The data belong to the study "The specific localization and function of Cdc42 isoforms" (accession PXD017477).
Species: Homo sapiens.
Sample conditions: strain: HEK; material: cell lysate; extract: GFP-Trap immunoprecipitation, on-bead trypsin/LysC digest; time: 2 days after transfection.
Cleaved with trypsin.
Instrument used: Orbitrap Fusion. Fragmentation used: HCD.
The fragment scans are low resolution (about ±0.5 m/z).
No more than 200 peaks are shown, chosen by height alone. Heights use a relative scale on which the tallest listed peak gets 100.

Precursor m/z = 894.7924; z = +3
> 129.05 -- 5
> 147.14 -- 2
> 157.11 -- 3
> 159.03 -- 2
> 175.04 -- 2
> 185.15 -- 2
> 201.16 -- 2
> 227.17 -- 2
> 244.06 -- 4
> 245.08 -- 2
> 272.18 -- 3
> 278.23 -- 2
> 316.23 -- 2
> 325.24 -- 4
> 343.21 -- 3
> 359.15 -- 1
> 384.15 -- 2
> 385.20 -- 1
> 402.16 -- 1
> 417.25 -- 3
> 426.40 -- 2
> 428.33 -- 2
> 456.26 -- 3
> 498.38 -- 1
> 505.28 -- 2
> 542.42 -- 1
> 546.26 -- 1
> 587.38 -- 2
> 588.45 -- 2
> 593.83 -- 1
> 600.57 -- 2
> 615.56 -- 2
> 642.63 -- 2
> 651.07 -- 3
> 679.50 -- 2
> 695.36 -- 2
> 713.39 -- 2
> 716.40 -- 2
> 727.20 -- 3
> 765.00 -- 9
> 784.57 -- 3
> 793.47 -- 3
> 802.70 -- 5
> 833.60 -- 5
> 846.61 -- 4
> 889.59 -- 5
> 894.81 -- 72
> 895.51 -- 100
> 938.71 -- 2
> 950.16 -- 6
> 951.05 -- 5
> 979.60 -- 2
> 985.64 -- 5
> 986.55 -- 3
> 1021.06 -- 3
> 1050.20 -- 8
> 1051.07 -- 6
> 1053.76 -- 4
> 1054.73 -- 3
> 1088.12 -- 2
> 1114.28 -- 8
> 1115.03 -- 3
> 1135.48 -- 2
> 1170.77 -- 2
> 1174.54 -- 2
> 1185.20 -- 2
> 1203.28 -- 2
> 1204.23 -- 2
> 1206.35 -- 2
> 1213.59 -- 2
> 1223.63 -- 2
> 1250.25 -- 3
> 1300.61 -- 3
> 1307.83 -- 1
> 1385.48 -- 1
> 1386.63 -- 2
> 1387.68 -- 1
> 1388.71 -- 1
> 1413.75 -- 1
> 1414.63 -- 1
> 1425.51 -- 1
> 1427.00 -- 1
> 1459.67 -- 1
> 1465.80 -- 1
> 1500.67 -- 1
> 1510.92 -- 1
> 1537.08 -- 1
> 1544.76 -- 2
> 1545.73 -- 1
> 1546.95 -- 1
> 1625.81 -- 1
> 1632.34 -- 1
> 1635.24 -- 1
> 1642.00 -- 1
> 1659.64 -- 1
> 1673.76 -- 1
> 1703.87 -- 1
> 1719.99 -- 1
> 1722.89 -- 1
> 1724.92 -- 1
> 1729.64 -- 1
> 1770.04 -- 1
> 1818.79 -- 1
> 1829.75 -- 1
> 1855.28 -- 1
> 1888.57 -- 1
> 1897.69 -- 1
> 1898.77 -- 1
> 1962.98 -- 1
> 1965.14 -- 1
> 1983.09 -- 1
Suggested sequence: ALSALKEAPETGEERDLMVHNIMK (confident)
Modified residues: none
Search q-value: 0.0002
Protein: Nucleolar protein 9 (NOP9, Q86U38)
Location: 68-91
Observed mass: 2681.355 Da
Stretches of unproven order: A1-L2, P9-E13, R15-V19
Assigned peaks: 147.14 y1 +K | 278.23 y2 +M | 505.28 y4 +NI | 1385.48 y11 | 950.16 y16^2 | 1050.20 y18^2 +EA | 1114.28 y19^2 +K | 1170.77 y20^2 +L | 1206.35 y21^2 +A | 833.60 y22^3 +S | 185.15 b2 +AL | 272.18 b3 +S | 343.21 b4 +A | 456.26 b5 +L | 713.39 b7 +KE | 784.57 b8 +A | 1427.00 b14 | 1021.06 b19^2 | 765.00 b21^3 +HN | 1203.28 b22^2 +I | 802.70 b22^3 | 129.05 y1-H2O | 325.24 b4-H2O | 695.36 b7-H2O | 157.11 a2 | 244.06 a3 | 428.33 a5